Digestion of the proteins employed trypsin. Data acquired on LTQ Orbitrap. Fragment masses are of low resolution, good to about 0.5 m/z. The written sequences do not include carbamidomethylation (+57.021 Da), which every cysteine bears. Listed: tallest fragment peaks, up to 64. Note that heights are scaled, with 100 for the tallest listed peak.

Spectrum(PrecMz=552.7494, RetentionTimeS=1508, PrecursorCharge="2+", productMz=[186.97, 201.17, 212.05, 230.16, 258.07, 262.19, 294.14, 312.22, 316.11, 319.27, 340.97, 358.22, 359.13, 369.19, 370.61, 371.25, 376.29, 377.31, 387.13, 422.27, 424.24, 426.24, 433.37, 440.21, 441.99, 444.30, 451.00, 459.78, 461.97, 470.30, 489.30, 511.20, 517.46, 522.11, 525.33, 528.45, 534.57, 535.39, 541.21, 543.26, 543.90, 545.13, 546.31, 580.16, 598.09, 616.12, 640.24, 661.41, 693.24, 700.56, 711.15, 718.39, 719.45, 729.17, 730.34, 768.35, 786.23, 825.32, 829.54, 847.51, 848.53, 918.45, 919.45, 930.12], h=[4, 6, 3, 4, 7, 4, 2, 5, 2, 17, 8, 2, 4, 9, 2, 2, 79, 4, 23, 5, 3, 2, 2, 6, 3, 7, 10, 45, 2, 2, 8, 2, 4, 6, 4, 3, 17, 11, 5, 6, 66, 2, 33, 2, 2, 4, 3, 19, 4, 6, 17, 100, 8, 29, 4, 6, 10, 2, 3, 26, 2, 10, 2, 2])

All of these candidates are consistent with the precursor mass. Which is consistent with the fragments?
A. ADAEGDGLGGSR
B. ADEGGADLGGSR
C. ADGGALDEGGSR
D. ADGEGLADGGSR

A, i.e. ADAEGDGLGGSR.

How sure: 99%
Identified fragments:
b2	186.97
a3	230.16
b3	258.07
y2	262.19
y3	319.27
y4-H2O	358.22
b4-H2O	369.19
y4	376.29
y4 M+1	377.31
b4	387.13
b5-H2O	426.24
b5	444.30
y10-H2O²⁺	451.00
y10²⁺	459.78
y5	489.30
y6-H2O	528.45
b6-H2O	541.21
precursor-H2O²⁺	543.90
y6	546.31
b7	616.12
y7	661.41
b8-H2O	711.15
y8	718.39
y8 M+1	719.45
b8	729.17
b8 M+1	730.34
b9-H2O	768.35
b9	786.23
b10-H2O	825.32
y9-H2O	829.54
y9	847.51
y9 M+1	848.53
y10	918.45
y10 M+1	919.45